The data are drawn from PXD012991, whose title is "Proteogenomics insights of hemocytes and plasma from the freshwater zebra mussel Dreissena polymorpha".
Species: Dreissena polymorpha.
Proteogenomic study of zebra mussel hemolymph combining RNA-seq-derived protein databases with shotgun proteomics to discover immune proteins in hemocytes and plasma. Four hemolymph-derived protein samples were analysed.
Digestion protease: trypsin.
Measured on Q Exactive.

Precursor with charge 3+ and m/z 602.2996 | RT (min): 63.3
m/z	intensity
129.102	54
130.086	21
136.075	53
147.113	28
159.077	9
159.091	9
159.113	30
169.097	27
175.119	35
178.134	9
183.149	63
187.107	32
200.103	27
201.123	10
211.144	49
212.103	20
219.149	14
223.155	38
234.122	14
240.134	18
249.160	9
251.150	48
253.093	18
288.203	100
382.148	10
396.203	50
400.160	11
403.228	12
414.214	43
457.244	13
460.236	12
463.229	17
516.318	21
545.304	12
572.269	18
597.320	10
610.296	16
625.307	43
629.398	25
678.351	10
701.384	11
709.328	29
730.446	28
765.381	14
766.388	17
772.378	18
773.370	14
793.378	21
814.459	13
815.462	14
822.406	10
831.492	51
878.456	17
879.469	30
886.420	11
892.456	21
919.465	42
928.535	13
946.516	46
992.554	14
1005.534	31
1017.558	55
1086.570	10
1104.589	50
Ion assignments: 147.113 (y1) | 457.244 (y3) | 572.269 (y4) | 709.328 (y5) | 822.406 (y6) | 919.465 (y7) | 460.236 (y7^2) | 251.150 (b2) | 414.214 (b3) | 625.307 (b5) | 772.378 (b6) | 886.420 (b7) | 129.102 (y1-H2O) | 130.086 (y1-NH3) | 396.203 (b3-H2O) | 223.155 (a2) | 400.160 (int. HDF) | 463.229 (int. PLHD) | 610.296 (int. PLHDF) | 136.075 (imm(Y))
Peptide call: HLYPNFNPLHDFYK
Conf.: very strong, 99%
Modifications: none; Theoretical neutral mass: 1803.8733 Da; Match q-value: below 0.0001; From protein: VPS10 domain-containing protein (DPMN_016320, A0A9D4NCQ9); Residues: 314-327; Organism: Dreissena polymorpha; Order taken from the database: H1-L2, P4-N5, F12-Y13